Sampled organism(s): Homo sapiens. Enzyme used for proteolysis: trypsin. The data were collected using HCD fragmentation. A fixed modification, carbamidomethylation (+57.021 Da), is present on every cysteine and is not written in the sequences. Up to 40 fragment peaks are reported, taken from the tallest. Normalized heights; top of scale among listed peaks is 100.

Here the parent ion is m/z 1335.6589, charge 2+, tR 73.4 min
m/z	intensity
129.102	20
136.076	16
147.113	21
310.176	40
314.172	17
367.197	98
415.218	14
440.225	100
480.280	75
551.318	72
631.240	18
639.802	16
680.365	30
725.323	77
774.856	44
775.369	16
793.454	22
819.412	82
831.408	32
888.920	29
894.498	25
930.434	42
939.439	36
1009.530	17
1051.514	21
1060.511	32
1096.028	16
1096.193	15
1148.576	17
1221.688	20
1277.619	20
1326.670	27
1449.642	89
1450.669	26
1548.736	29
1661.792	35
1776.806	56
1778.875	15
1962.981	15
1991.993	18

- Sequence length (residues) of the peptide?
  25 amino acid residues.

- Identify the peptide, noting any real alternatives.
  1. RGPEPGPQPTMEGDVLDTLEALGYK 0.99

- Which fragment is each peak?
  y1-H2O = 129.102 | Y immonium = 136.076 | y1 = 147.113 | y2 = 310.176 | internal-LEA = 314.172 | y3 = 367.197 | internal-TLEA = 415.218 | b4 = 440.225 | y4 = 480.280 | y5 = 551.318 | internal-PTMEGD = 631.240 | y6 = 680.365 | b14++ = 725.323 | b15++ = 774.856 | y7 = 793.454 | b8 = 819.412 | b16++ = 831.408 | b17++ = 888.920 | y8 = 894.498 | b18-H2O++ = 930.434 | b18++ = 939.439 | y9 = 1009.530 | b20-H2O++ = 1051.514 | b20++ = 1060.511 | b21++ = 1096.028 | y11 = 1221.688 | b12 = 1277.619 | p-H2O++ = 1326.670 | b14 = 1449.642 | b15 = 1548.736 | b16 = 1661.792 | b17 = 1776.806

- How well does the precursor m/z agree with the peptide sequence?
  Calculated m/z: 1335.6576; error: +1.0 ppm.

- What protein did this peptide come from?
  Protein FAM98B (FAM98B, Q52LJ0), residues 2 to 26.

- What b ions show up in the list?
  b4, b8, b12, b14, b15, b16, b17, b18, b20 and b21.

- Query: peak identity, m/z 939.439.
  m/z: 939.439 | Ion: b18++ | Description: the first 18 residues (RGPEPGPQPTMEGDVLDT), charge 2+